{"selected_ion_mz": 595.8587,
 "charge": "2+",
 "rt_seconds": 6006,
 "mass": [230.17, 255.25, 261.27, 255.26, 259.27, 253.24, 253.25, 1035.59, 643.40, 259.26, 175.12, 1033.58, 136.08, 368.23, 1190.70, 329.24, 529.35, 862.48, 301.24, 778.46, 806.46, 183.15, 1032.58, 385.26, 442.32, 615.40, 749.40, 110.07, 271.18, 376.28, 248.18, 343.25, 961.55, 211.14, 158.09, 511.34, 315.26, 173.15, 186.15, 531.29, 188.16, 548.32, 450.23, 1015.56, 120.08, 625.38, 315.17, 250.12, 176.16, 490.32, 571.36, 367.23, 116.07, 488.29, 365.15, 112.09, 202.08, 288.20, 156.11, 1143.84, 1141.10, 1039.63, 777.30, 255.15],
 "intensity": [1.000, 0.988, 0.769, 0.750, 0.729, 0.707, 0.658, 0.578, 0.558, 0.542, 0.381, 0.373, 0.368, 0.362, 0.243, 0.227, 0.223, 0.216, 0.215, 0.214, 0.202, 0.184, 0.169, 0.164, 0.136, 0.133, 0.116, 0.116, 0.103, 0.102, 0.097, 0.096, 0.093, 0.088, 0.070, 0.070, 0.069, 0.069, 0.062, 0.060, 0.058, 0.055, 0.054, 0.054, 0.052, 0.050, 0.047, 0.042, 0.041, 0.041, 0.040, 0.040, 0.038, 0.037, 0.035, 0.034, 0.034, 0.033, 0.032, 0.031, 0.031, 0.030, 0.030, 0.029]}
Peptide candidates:
1. (tmt)-VLSNYPIR (prob. 0.99)
Molecular formula: C52[13C]4H92N13[15N]O14
Precursor error: +0.5 ppm
Explained intensity: 40%
Backbone bonds with an ion: 7 of 7
Protein's organism: Mytilus galloprovincialis
Explained peaks: 112.09 imm R-NH3, 136.08 imm Y, 158.09 y1-NH3, 175.12 y1, 230.17 whole tag, 271.18 y2-NH3, 288.20 y2, 301.24 a1, 315.17 int LSN, 329.24 b1, 365.15 int SNY, 368.23 y3-NH3, 385.26 y3, 442.32 b2, 511.34 b3-H2O, 529.35 b3, 531.29 y4-NH3, 548.32 y4, 615.40 a4, 625.38 b4-H2O, 643.40 b4, 749.40 y6, 778.46 a5, 806.46 b5, 862.48 y7, 1190.70 precursor

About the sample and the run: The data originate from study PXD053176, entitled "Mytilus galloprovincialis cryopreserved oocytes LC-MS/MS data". Source species: Mytilus galloprovincialis. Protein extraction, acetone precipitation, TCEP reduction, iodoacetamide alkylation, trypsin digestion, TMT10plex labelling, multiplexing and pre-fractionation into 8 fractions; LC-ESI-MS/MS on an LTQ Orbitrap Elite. Sample conditions: material: oocytes; multiplexed conditions: seawater control, DMSO 1.5 M, ethylene glycol 1.5 M, each cryoprotectant with flash freezing or monitored slow freezing; fraction: 6. The protein sample was treated with trypsin for digestion. What were the spectra measured on? LTQ Orbitrap Elite.